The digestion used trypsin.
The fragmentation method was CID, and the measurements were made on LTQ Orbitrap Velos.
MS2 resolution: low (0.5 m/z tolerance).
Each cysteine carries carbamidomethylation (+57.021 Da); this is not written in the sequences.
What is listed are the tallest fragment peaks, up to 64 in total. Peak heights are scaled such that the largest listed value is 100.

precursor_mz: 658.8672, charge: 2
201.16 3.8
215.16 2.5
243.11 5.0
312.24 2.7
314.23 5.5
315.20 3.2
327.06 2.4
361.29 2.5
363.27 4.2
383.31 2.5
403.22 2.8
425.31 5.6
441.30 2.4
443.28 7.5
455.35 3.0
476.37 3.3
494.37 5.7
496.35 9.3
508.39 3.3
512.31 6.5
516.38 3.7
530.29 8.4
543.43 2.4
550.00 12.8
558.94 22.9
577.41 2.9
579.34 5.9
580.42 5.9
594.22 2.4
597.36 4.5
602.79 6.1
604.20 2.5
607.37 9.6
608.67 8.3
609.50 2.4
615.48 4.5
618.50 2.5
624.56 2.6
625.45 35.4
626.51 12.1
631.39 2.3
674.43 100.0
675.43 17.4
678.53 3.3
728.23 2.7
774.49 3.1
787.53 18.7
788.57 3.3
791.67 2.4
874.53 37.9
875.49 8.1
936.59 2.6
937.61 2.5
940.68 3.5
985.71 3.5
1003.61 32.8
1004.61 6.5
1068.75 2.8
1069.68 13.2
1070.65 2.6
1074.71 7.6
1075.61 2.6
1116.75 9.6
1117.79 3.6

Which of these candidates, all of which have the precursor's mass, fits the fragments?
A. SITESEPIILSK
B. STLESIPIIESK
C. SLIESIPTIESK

The answer is SLIESIPTIESK, option C. Matched b and y ion counts: 6 for A, 7 for B and 14 for C.

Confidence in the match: near certain, 99%
What each peak is:
201.16,b2
314.23,b3
363.27,y3
425.31,b4-H2O
443.28,b4
476.37,y4
512.31,b5-H2O
530.29,b5
550.00,y10-H2O^2
558.94,y10^2
577.41,y5
625.45,b6-H2O
626.51,b6-H2O M+1
674.43,y6
675.43,y6 M+1
787.53,y7
788.57,y7 M+1
874.53,y8
875.49,y8 M+1
936.59,b9-H2O
1003.61,y9
1004.61,y9 M+1
1116.75,y10
1117.79,y10 M+1